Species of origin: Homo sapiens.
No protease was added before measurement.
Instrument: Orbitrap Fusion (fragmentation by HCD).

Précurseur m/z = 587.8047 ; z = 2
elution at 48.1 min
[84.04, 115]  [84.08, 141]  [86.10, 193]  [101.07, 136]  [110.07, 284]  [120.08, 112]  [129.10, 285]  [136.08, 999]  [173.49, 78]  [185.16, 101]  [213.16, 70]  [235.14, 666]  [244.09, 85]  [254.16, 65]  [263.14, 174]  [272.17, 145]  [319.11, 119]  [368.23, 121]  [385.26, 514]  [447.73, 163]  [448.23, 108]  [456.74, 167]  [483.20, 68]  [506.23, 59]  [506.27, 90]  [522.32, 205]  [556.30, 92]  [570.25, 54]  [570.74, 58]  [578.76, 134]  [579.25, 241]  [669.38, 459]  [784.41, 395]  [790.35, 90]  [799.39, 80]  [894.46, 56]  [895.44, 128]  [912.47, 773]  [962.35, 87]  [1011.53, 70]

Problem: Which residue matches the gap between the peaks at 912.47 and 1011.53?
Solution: The peaks are 99.06 apart, matching valine (V) with residue mass 99.07.

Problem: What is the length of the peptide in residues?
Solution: A total of 9 residues.

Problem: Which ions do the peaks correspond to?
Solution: 84.04 (imm Q-NH3); 86.10 (imm L/I); 101.07 (imm Q); 110.07 (imm H); 120.08 (imm F); 136.08 (imm Y); 235.14 (a2); 244.09 (int. QD); 254.16 (int. PR); 263.14 (b2); 368.23 (y3-NH3); 385.26 (y3); 447.73 (y7-H2O++); 448.23 (y7-NH3++); 456.74 (y7++); 506.23 (b4); 506.27 (y8++); 522.32 (y4); 669.38 (y5); 784.41 (y6); 790.35 (b6); 894.46 (y7-H2O); 895.44 (y7-NH3); 912.47 (y7); 1011.53 (y8)

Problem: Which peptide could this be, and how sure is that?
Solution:
1. YVQDFHPRL, 99%

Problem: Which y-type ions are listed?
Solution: y3, y4, y5, y6, y7 and y8.

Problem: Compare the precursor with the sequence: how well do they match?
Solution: The error is +1.5 ppm, given a calculated m/z of 587.8038.